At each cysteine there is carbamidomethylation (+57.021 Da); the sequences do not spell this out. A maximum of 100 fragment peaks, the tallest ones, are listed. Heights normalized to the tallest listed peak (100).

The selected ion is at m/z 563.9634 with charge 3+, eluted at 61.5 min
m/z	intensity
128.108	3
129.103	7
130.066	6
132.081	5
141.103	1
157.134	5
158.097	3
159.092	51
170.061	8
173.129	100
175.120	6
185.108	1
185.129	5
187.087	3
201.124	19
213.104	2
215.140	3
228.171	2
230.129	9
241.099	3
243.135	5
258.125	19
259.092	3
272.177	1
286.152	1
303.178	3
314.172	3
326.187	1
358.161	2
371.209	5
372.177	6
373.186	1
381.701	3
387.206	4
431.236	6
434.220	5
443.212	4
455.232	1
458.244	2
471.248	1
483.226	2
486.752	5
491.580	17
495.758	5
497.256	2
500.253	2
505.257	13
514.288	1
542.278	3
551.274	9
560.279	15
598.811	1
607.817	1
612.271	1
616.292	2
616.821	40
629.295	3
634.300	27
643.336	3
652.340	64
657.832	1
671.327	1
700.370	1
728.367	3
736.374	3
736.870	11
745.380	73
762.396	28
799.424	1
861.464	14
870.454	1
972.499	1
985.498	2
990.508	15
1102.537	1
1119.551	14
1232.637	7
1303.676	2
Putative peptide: SLWALEEVKEAMQR
Posterior probability: 0.99
Mods: none
Calculated mass: 1688.8556 Da
Precursor mass error: +7.6 ppm
Share of listed intensity explained: 88%
Cleavages seen: 12 of 13
Source protein: Synaptic vesicle membrane protein VAT-1 homolog-like (VAT1L, Q9HCJ6)
Protein positions: 353-366
Order taken from the database: S1-L2
Explained peaks: 157.13 -> internal AL-CO | 159.09 -> imm. W | 173.13 -> a2 | 175.12 -> y1 | 185.13 -> internal AL | 201.12 -> b2 | 215.14 -> internal LE-CO | 228.17 -> internal VK | 230.13 -> internal WA-CO | 243.14 -> internal LE | 258.13 -> internal WA | 259.09 -> internal EE | 286.15 -> y2-NH3 | 303.18 -> y2 | 314.17 -> internal ALE | 358.16 -> internal EEV | 371.21 -> internal LWA | 372.18 -> internal LEE | 373.19 -> y6-NH3^2 | 381.70 -> y6^2 | 387.21 -> b3 | 431.24 -> y7^2 | 434.22 -> y3 | 443.21 -> internal ALEE | 458.24 -> b4 | 471.25 -> internal LEEV | 486.75 -> y8-H2O^2 | 495.76 -> y8^2 | 497.26 -> y12^3 | 500.25 -> internal WALE | 505.26 -> y4 | 551.27 -> y9-H2O^2 | 560.28 -> y9^2 | 607.82 -> y10-H2O^2 | 616.29 -> y5-H2O | 616.82 -> y10^2 | 634.30 -> y5 | 643.34 -> y11-H2O^2 | 652.34 -> y11^2 | 700.37 -> b6 | 736.37 -> y12-H2O^2 | 736.87 -> y12-NH3^2 | 745.38 -> y12^2 | 762.40 -> y6 | 861.46 -> y7 | 972.50 -> y8-H2O | 990.51 -> y8 | 1119.55 -> y9 | 1232.64 -> y10 | 1303.68 -> y11

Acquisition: Taxonomy: Homo sapiens. Fragmentation was done with HCD.